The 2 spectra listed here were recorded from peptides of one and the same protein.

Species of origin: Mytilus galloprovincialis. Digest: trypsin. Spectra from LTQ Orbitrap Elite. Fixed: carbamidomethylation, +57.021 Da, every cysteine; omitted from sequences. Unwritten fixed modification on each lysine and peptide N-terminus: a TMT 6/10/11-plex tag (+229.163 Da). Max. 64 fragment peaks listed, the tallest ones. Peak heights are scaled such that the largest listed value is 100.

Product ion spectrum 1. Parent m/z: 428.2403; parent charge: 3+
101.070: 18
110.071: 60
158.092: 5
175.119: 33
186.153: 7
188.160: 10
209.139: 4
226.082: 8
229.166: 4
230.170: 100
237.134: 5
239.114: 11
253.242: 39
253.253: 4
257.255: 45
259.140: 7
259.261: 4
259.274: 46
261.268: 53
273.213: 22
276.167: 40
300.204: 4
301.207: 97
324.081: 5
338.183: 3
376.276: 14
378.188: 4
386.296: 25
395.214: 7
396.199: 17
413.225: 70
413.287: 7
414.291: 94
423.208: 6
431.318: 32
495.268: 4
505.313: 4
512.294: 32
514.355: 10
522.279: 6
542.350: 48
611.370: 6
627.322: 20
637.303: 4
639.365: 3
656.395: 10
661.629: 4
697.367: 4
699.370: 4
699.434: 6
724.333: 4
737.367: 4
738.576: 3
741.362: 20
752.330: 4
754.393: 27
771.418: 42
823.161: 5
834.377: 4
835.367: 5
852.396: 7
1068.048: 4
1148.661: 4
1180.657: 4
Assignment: ALQNDVHTR
Probability correct: 99%
Also possible: n/a
What each peak is: [(101.070, "immonium Q"), (110.071, "immonium H"), (158.092, "y1-NH3"), (175.119, "y1"), (209.139, "internal VH-CO"), (230.170, "cleaved tag"), (237.134, "internal VH"), (239.114, "internal HT"), (259.140, "y2-NH3"), (273.213, "a1"), (276.167, "y2"), (301.207, "b1"), (338.183, "internal VHT"), (386.296, "a2"), (395.214, "y3-H2O"), (396.199, "y3-NH3"), (413.225, "y3"), (414.291, "b2"), (495.268, "y4-NH3"), (512.294, "y4"), (514.355, "a3"), (542.350, "b3"), (627.322, "y5"), (639.365, "b4-NH3"), (656.395, "b4"), (724.333, "y6-NH3"), (741.362, "y6"), (754.393, "b5-NH3"), (771.418, "b5"), (852.396, "y7-NH3")]

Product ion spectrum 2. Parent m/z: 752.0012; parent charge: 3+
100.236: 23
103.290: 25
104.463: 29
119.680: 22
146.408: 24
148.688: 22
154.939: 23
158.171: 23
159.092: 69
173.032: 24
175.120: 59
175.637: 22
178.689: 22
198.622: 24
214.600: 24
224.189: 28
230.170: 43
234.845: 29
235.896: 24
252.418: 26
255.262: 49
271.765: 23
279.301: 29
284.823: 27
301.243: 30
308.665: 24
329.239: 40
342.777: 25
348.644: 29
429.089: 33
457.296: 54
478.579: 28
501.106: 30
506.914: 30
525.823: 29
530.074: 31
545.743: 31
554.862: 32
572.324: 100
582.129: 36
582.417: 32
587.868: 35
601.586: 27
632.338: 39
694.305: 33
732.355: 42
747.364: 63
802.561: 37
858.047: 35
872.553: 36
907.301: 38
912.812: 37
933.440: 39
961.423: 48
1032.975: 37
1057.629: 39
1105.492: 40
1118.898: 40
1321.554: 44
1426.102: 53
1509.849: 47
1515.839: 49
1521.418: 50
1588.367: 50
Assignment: VQDCNDTSGDWDTIQDR
Probability correct: 99%
Also possible: n/a
What each peak is: [(159.092, "immonium W"), (175.120, "y1"), (230.170, "cleaved tag"), (301.243, "a1"), (329.239, "b1"), (457.296, "b2"), (572.324, "b3"), (632.338, "y5"), (732.355, "b4"), (747.364, "y6"), (933.440, "y7"), (961.423, "b6"), (1105.492, "y9"), (1321.554, "b10")]

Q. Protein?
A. Nesprin-1 (MGAL_10B088968, A0A8B6F2T3).